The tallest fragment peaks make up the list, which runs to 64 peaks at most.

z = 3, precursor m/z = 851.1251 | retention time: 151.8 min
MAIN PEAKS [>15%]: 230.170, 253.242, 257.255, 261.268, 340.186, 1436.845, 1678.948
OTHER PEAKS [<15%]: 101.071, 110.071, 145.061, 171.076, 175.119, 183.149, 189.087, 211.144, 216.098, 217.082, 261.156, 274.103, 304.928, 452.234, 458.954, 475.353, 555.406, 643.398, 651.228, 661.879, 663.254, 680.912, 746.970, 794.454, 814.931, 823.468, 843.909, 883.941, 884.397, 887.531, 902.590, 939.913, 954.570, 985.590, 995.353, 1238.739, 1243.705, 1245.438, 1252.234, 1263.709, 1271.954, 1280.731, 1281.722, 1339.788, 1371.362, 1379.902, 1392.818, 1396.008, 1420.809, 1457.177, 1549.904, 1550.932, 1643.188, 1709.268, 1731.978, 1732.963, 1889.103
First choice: TDGSSNTPIELPTSK[+229.1629]PFYLVR 99%
Modifications: a TMT 6/10/11-plex tag on K15
Calculated monoisotopic mass: 2550.3533 Da
Precursor error: +0.1 ppm
Share of listed intensity explained: 42%
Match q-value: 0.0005
Observed mass: 2550.353 Da
Assigned peaks: 175.119 [y1], 189.087 [a2], 217.082 [b2], 230.170 [tag ion], 274.103 [b3], 340.186 [internal PIE], 643.398 [internal PTSK[+229.1629]], 661.879 [y9-NH3^2], 663.254 [b7], 794.454 [y6], 887.531 [y13-H2O^2], 1238.739 [y8], 1339.788 [y9], 1436.845 [y10], 1549.904 [y11], 1678.948 [y12], 1889.103 [y14]

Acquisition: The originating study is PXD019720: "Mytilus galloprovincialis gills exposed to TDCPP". Origin (species): Mytilus galloprovincialis. Protein digestion was performed with trypsin. The mass spectrometer used for acquisition was LTQ Orbitrap Elite.